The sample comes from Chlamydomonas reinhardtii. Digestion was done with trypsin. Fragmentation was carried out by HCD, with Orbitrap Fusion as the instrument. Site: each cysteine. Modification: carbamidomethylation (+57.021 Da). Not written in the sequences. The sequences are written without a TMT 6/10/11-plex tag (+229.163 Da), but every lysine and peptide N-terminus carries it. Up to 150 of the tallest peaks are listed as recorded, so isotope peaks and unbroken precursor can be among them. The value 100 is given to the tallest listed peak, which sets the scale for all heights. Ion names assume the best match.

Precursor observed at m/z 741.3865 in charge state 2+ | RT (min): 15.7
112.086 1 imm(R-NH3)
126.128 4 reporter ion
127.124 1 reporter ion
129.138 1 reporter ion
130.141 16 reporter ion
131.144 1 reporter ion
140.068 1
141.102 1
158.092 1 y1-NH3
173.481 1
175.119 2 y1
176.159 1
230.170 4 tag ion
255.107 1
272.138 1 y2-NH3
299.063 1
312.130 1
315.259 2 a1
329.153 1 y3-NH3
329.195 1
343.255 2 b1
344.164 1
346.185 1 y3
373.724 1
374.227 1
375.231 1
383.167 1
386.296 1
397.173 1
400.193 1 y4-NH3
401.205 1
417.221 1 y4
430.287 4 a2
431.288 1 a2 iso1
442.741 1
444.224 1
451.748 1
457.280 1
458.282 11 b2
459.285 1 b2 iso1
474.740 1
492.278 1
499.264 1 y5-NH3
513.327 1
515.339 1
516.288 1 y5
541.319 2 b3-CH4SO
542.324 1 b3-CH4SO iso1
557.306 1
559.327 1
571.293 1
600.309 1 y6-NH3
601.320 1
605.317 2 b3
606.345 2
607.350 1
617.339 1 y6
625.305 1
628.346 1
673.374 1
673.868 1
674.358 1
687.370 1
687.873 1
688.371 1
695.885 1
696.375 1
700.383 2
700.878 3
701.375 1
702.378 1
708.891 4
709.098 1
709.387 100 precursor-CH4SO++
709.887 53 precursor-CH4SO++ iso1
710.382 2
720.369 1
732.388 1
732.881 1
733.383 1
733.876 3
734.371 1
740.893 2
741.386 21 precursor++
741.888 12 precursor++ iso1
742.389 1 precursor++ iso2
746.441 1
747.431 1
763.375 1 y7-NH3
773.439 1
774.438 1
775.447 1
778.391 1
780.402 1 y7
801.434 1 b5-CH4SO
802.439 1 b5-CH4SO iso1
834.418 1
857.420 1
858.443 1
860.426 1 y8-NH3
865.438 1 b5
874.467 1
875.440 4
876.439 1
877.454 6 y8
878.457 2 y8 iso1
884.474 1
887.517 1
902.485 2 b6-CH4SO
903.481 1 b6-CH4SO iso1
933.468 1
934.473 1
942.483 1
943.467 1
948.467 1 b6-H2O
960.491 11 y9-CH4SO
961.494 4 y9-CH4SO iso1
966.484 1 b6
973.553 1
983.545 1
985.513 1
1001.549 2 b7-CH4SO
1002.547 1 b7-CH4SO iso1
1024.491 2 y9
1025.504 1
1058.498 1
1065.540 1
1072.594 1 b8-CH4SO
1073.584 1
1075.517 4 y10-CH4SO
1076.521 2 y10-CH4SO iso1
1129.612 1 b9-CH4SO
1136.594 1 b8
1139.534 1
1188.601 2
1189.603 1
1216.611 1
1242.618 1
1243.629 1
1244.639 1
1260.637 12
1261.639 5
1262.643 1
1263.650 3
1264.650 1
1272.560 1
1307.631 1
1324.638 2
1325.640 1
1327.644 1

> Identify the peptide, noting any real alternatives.
LDM[+15.9949]PYTVAGNR
Estimated probability: 99%

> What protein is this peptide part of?
Pherophorin domain-containing protein (CHLRE_09g388353v5, A0A2K3DDP9), residues 40 to 50; the same sequence is also encoded elsewhere (other genes: 2).

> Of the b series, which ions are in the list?
b1, b2, b3, b5, b6 and b8.